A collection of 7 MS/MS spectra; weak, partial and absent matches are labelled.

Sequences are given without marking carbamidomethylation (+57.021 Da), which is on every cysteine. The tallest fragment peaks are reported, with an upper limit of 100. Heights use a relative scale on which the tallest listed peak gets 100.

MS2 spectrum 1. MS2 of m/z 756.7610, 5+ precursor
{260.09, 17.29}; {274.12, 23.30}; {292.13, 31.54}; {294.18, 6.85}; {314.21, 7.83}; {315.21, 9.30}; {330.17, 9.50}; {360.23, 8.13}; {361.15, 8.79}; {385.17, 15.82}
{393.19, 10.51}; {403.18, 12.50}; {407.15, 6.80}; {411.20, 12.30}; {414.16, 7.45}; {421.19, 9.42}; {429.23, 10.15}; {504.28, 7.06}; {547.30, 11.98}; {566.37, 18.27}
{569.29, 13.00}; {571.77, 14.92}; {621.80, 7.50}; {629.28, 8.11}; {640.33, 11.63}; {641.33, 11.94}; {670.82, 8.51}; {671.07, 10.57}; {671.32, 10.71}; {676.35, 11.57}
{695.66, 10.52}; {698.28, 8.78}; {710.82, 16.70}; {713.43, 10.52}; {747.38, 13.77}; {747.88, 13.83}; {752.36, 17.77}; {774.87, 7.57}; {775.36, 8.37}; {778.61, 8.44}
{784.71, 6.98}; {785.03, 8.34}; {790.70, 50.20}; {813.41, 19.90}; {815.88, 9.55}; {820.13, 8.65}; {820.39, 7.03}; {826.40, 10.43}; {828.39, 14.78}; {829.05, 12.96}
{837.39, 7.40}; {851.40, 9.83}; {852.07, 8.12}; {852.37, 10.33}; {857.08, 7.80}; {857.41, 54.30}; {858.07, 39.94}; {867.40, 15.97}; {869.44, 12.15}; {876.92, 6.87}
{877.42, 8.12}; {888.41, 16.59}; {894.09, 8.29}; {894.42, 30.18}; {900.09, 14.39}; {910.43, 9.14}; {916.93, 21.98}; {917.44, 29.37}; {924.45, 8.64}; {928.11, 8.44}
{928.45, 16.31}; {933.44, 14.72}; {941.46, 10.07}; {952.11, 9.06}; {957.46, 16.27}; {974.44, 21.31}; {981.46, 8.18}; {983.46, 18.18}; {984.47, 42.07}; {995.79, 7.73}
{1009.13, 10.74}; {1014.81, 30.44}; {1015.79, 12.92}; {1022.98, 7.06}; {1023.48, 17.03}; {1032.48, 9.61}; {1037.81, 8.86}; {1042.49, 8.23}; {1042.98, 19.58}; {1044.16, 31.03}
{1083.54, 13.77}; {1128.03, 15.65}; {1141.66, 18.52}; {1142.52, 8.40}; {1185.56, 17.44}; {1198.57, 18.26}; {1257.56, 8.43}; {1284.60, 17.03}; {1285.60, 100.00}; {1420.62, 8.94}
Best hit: LVFGSFSGDATQSLNGLHN[Deamidated]GNLKYDSNQHEQLMR at M+1
Estimated probability: 0.85
Runners-up: LVFGSFSGDATQSLNGLHNGN[Deamidated]LKYDSNQHEQLMR at M+1 (prob. 0.05)
Modified residues: deamidation on N19
Matched intensity: 32%
Neutral mass: 3778.769 Da (M+1 peak)
Annotation (best match): 547.30 y4, 676.35 y5, 813.41 y6, 941.46 y7, 1142.52 y9, 571.77 y9^2+, 1257.56 y10, 629.28 y10^2+, 1420.62 y11, 710.82 y11^2+, 774.87 y12^2+, 916.93 y15^2+, 974.44 y16^2+, 1042.98 y17^2+, 695.66 y17^3+, 1128.03 y19^2+, 752.36 y19^3+, 857.08 y22^3+, 933.44 y24^3+, 360.23 b3, 504.28 b5, 910.43 b9, 981.46 b10, 330.17 y5-NH3^2+, 924.45 y7-NH3, 260.09 internal SGD, 274.12 internal FGS-H2O, 292.13 internal FGS, 407.15 internal FSGD, 775.36 y12^2+ M+1, 857.41 y22^3+ M+1, 917.44 y15^2+ M+1

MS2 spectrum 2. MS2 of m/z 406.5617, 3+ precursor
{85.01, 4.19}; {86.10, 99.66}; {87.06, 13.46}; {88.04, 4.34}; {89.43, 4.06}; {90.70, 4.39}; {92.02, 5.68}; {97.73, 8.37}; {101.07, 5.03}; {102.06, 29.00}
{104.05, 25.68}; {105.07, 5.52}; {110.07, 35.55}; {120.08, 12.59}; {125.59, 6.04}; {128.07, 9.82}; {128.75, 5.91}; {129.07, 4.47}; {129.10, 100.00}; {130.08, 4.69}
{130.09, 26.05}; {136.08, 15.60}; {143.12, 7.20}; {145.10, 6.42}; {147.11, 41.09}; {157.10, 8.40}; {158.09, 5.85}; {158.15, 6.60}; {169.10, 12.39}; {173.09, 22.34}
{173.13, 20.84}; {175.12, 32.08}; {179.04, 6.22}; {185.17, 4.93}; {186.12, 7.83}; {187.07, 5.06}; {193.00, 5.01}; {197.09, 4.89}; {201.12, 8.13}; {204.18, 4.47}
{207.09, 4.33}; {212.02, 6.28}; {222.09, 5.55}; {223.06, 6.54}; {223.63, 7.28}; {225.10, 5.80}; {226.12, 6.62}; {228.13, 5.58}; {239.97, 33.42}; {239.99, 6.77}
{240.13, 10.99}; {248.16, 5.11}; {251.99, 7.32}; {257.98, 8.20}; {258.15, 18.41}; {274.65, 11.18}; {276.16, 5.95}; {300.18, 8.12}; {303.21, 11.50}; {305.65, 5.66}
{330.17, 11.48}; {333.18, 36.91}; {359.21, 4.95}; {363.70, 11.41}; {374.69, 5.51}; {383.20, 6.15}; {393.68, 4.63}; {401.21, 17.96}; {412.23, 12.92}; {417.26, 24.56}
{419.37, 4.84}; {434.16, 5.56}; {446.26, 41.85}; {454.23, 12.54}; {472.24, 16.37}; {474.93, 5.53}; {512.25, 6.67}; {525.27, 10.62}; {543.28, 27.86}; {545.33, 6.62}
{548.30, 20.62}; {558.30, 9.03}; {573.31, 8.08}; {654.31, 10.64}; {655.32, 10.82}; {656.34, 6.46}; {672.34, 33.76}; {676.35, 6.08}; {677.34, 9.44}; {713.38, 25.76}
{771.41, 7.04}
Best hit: ATRTQNVLGEK at M+1
Estimated probability: 0.99
Runners-up: n/a
Modified residues: none
Matched intensity: 44%
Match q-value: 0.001
Neutral mass: 1216.663 Da (M+1 peak)
Annotation: 147.11 y1, 276.16 y2, 333.18 y3, 446.26 y4, 223.63 y4^2+, 545.33 y5, 573.31 y10^2+, 173.09 b2, 558.30 b5, 672.34 b6, 771.41 b7, 129.10 y1-H2O, 130.09 y1-NH3, 258.15 y2-H2O, 412.23 b4-H2O, 655.32 b6-NH3, 145.10 a2, 86.10 imm(L/I), 87.06 imm(N), 101.07 imm(Q), 102.06 imm(E)

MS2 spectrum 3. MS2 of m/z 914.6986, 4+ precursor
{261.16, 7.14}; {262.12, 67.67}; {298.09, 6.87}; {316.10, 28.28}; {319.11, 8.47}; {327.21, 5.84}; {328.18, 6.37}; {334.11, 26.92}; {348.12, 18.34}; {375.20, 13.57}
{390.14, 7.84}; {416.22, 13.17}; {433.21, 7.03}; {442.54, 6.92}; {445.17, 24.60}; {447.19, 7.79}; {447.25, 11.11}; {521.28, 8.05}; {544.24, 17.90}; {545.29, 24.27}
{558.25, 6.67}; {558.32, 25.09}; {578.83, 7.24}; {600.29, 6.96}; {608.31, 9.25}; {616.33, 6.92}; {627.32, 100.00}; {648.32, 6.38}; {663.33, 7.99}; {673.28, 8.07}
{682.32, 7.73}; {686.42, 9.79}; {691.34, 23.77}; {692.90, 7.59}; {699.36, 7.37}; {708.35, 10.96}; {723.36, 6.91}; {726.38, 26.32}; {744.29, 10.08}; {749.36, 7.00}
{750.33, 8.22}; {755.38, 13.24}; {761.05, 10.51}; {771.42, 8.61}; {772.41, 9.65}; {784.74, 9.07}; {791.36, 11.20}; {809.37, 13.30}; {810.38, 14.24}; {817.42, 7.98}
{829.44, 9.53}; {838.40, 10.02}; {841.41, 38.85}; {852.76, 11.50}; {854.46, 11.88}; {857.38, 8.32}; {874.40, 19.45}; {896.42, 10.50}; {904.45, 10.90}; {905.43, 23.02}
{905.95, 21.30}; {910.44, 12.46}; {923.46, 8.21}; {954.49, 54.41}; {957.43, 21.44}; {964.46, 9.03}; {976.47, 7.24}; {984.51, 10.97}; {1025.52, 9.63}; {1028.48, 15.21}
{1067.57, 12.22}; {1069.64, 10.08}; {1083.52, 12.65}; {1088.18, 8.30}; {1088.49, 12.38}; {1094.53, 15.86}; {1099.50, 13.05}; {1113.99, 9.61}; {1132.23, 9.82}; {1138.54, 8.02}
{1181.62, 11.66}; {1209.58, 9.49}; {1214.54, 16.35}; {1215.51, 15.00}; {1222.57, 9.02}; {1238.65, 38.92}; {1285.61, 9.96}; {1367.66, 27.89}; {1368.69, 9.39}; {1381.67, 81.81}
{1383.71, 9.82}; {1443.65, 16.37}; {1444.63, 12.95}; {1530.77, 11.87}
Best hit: FNLSQQIDHPGPPKGASLHSVSAADAADSFSM[Oxidation]LNK at M+2
Estimated probability: 0.90
Runners-up: n/a
Modified residues: oxidation on M32
Matched intensity: 15%
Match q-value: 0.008
Neutral mass: 3654.765 Da (M+2 peak)
Annotation: 261.16 y2, 521.28 y4, 608.31 y5, 755.38 y6, 957.43 y8, 1028.48 y9, 1099.50 y10, 1214.54 y11, 1443.65 y14, 262.12 b2, 375.20 b3, 1083.52 b9

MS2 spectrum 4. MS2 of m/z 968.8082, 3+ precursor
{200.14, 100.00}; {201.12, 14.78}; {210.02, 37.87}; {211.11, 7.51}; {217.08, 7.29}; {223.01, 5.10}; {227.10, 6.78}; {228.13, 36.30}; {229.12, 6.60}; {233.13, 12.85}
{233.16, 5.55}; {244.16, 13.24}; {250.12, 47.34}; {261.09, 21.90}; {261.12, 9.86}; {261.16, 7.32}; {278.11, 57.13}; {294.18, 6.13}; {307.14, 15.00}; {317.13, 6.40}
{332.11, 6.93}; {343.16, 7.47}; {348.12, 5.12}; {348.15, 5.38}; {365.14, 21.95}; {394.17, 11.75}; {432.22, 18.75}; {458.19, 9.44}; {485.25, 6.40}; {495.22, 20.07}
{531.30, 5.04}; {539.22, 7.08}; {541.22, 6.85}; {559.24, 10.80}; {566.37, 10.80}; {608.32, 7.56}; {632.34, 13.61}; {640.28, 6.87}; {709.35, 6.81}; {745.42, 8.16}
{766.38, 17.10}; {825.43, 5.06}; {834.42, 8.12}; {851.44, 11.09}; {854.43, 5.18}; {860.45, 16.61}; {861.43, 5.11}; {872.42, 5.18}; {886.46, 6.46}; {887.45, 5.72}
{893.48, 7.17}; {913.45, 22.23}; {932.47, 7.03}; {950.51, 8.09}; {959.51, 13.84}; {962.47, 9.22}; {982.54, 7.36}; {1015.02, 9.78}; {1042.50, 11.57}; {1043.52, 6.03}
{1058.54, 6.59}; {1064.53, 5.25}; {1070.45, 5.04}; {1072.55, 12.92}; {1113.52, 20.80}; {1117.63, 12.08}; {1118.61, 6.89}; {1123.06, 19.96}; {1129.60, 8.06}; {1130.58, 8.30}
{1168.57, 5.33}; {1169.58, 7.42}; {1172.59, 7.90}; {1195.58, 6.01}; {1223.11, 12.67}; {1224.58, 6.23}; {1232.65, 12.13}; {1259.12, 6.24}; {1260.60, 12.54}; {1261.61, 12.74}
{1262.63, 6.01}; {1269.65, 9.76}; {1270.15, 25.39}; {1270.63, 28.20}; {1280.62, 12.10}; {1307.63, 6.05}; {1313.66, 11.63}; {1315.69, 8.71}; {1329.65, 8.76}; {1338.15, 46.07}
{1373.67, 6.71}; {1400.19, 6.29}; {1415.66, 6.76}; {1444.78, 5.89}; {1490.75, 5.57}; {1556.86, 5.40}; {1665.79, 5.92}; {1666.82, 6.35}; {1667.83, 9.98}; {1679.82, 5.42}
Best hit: NLDDTVTDEKLRELFAEFGTITSCK at M+2
Estimated probability: 0.99
Runners-up: n/a
Modified residues: only the fixed ones
Matched intensity: 42%
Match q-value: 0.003
Neutral mass: 2903.403 Da (M+2 peak)
Annotation: 307.14 y2, 394.17 y3, 495.22 y4, 608.32 y5, 709.35 y6, 766.38 y7, 913.45 y8, 1042.50 y9, 1113.52 y10, 1260.60 y11, 1373.67 y12, 886.46 y15^2+, 950.51 y16^2+, 1015.02 y17^2+, 1072.55 y18^2+, 1123.06 y19^2+, 1172.59 y20^2+, 1223.11 y21^2+, 1280.62 y22^2+, 1338.15 y23^2+, 228.13 b2, 343.16 b3, 458.19 b4, 559.24 b5, 1329.65 y23-NH3^2+, 211.11 b2-NH3, 541.22 b5-H2O, 1195.58 b21-H2O^2+, 200.14 a2, 962.47 precursor-NH3^3+, 332.11 internal DDT, 348.15 internal FAE, 1261.61 y11 M+1

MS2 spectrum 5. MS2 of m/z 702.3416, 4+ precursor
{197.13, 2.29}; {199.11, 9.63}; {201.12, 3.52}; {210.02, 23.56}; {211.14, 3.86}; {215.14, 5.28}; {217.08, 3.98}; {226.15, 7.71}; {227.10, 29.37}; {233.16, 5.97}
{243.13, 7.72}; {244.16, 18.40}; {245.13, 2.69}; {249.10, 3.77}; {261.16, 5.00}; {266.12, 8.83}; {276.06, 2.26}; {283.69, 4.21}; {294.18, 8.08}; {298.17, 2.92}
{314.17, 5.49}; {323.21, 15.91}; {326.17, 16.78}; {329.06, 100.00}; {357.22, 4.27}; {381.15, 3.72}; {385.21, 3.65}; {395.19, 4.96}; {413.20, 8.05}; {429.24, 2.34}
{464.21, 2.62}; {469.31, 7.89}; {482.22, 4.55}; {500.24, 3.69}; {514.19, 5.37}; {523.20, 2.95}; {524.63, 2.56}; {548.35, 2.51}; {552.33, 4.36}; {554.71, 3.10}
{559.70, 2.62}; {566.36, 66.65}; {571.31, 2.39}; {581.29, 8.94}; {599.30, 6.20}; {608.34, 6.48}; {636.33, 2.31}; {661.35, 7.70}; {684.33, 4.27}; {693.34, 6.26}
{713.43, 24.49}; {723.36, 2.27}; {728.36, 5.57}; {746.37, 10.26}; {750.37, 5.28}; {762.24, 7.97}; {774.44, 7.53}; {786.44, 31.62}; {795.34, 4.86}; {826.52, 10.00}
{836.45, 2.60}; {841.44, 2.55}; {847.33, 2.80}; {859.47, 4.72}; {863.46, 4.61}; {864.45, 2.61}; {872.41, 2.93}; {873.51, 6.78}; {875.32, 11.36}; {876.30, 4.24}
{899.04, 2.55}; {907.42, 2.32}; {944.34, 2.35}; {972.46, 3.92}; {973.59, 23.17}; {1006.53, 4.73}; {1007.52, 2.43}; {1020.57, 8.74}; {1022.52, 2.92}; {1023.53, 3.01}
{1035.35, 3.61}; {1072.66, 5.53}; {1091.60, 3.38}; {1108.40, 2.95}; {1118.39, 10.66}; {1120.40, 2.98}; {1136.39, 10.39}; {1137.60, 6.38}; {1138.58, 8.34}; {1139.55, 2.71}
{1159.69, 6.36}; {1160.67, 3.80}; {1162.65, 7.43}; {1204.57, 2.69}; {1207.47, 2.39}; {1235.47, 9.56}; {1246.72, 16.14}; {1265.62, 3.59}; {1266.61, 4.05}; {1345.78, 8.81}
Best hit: IFILCDHDRDGALSEAELNDFQVK at M+1
Estimated probability: 0.60
Runners-up: n/a
Neutral mass: 2805.337 Da (M+1 peak)
Annotation: 636.33 y5, 750.37 y6, 863.46 y7, 261.16 b2, 907.42 b16^2+, 357.22 y3-NH3, 723.36 y13-H2O^2+, 469.31 b4-H2O, 233.16 a2

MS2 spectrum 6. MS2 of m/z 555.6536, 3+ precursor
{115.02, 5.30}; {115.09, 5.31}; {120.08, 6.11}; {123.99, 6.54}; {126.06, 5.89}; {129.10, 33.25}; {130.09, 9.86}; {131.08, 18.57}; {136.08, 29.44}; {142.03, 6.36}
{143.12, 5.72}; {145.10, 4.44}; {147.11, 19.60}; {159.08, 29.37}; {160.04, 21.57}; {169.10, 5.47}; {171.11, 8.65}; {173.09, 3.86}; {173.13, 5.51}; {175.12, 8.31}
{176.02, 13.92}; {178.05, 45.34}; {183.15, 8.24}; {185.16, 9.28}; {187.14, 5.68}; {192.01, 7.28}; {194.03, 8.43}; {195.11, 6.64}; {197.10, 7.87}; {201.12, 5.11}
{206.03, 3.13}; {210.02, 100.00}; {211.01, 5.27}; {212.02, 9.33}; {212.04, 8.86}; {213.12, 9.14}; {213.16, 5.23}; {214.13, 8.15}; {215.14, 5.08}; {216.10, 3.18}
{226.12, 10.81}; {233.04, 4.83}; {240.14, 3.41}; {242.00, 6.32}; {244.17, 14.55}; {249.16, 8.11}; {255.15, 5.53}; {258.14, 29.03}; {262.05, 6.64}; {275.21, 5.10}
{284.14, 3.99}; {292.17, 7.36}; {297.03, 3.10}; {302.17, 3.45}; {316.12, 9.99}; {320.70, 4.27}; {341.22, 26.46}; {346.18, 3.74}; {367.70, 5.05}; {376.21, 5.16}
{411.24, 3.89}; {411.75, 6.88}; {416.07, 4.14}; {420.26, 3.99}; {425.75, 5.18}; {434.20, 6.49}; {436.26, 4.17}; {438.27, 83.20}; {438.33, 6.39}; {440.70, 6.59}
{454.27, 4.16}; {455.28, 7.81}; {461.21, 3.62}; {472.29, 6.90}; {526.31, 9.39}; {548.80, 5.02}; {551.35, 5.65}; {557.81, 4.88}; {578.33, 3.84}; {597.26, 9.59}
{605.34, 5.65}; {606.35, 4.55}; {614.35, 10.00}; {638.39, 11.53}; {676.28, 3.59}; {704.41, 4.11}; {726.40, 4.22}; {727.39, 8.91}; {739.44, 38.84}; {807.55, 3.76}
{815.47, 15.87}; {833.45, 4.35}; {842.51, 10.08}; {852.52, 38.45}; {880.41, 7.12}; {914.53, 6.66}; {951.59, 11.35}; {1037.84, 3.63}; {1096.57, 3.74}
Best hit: GRP[Oxidation]KAPQVYTIPPPK
Estimated probability: 0.75
Runners-up: n/a
Neutral mass: 1663.939 Da
Annotation: 147.11 y1, 244.17 y2, 341.22 y3, 171.11 y3^2+, 438.27 y4, 551.35 y5, 815.47 y7, 914.53 y8, 214.13 b2, 455.28 b4, 526.31 b5, 376.21 b7^2+, 425.75 b8^2+, 557.81 b10^2+, 614.35 b11^2+, 129.10 y1-H2O, 130.09 y1-NH3, 420.26 y4-H2O, 197.10 b2-NH3, 255.15 b5-NH3^2+, 367.70 b7-NH3^2+, 833.45 b8-NH3, 548.80 b10-H2O^2+, 605.34 b11-H2O^2+, 292.17 internal PPP, 136.08 imm(Y)

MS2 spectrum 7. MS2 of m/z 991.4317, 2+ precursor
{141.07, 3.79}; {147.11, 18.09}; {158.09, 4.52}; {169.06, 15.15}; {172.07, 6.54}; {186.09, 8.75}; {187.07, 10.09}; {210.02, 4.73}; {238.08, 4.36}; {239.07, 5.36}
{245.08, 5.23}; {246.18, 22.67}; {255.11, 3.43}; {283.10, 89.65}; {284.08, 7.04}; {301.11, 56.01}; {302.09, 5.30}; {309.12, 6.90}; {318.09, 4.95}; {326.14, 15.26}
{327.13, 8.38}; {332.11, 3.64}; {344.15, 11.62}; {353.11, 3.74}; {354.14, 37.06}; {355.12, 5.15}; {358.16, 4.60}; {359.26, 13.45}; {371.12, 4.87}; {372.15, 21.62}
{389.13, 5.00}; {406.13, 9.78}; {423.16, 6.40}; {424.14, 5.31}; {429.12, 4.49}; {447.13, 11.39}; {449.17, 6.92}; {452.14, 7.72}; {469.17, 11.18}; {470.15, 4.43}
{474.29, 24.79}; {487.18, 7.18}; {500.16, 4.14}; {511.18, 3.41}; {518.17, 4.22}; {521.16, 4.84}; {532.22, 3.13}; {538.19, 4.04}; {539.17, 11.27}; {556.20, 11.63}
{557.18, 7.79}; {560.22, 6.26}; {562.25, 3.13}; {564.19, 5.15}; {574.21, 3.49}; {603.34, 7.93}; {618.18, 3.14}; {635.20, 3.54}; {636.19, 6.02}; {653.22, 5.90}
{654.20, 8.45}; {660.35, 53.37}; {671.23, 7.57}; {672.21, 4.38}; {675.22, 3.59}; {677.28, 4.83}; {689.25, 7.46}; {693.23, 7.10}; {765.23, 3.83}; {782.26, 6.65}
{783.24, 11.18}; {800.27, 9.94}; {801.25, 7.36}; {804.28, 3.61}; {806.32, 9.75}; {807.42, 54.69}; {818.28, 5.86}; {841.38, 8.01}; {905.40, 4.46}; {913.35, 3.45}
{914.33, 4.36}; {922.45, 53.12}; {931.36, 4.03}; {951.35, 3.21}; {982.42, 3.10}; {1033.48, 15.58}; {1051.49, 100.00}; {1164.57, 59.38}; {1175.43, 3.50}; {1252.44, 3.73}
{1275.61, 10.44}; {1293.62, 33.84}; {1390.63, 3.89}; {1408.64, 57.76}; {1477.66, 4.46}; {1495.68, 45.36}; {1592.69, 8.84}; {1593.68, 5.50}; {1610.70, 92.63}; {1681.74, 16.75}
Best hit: EGNAN[Deamidated]SDEIEDFGEDIVK
Estimated probability: 0.99
Runners-up: n/a
Modified residues: deamidation on N5
Precursor error: +2.6 ppm
Matched intensity: 82%
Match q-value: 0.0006
Neutral mass: 1980.849 Da
Annotation: 147.11 y1, 246.18 y2, 359.26 y3, 474.29 y4, 603.34 y5, 660.35 y6, 807.42 y7, 922.45 y8, 1051.49 y9, 1164.57 y10, 1293.62 y11, 1408.64 y12, 1495.68 y13, 1610.70 y14, 1681.74 y15, 841.38 y15^2+, 187.07 b2, 301.11 b3, 372.15 b4, 487.18 b5, 574.21 b6, 818.28 b8, 931.36 b9, 1175.43 b11, 1033.48 y9-H2O, 1275.61 y11-H2O, 1390.63 y12-H2O, 1477.66 y13-H2O, 1592.69 y14-H2O, 1593.68 y14-NH3, 169.06 b2-H2O, 283.10 b3-H2O, 284.08 b3-NH3, 354.14 b4-H2O, 355.12 b4-NH3, 469.17 b5-H2O, 470.15 b5-NH3, 556.20 b6-H2O, 557.18 b6-NH3, 671.23 b7-H2O, 672.21 b7-NH3, 800.27 b8-H2O, 801.25 b8-NH3, 913.35 b9-H2O, 914.33 b9-NH3, 344.15 a4, 982.42 precursor-H2O^2+, 158.09 internal NA-CO, 172.07 internal GN, 186.09 internal NA, 245.08 internal DE, 318.09 internal N[Deamidated]SD, 332.11 internal SDE, 389.13 internal AN[Deamidated]SD, 447.13 internal N[Deamidated]SDE, 449.17 internal EDFG

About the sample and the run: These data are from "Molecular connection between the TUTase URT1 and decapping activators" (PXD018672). The biological material was derived from Arabidopsis thaliana. The proteins underwent trypsin digestion.